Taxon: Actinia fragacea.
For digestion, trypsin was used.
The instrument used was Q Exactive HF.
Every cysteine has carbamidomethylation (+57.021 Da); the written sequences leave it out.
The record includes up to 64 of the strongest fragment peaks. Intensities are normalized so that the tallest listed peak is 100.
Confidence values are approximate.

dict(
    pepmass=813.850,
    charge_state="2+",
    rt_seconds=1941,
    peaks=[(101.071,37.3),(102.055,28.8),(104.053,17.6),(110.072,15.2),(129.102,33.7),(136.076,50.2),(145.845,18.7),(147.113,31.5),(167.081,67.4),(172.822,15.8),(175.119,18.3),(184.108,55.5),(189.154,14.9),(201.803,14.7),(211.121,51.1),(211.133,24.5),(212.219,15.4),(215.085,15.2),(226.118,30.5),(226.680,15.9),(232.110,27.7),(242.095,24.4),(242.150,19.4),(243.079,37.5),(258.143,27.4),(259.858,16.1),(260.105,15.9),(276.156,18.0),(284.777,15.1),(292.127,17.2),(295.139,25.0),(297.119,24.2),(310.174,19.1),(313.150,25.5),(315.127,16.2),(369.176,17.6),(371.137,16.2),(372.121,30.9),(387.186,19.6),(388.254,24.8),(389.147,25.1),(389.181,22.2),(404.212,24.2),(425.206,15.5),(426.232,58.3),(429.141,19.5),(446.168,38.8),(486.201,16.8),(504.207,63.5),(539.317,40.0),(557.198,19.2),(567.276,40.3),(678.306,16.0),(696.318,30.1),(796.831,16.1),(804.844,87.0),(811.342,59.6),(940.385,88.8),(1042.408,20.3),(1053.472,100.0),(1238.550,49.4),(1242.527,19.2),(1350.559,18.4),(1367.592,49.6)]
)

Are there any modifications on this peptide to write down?
No reportable modification.

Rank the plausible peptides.
QMEGQLEDEYQEK
How sure: 99%

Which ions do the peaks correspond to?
{"a1": 101.071, "imm. E": 102.055, "imm. M": 104.053, "y1-18": 129.102, "imm. Y": 136.076, "y1": 147.113, "a2": 232.110, "b2-18": 242.095, "QL internal": 242.150, "b2-17": 243.079, "y2-18": 258.143, "b2": 260.105, "y2": 276.156, "YQ internal": 292.127, "EGQ-18 internal": 297.119, "EGQ internal": 315.127, "b3-18": 371.137, "b3-17": 372.121, "y3-17": 387.186, "b3": 389.147, "y3": 404.212, "b4-17": 429.141, "b4": 446.168, "b5-17": 557.198, "y4": 567.276, "y5-18": 678.306, "y5": 696.318, "parent-18^2": 804.844, "y6": 811.342, "y7": 940.385, "b9-18": 1042.408, "y8": 1053.472, "y10": 1238.550, "y11-17": 1350.559, "y11": 1367.592}

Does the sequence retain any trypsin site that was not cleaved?
None present.

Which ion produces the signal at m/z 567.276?
The m/z 567.276 peak is y4, meaning the last 4 residues (YQEK), charge 1+.

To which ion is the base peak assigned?
m/z 1053.472, ion y8, the last 8 residues (LEDEYQEK), charge 1+.

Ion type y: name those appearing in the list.
y1, y2, y3, y4, y5, y6, y7, y8, y10 and y11.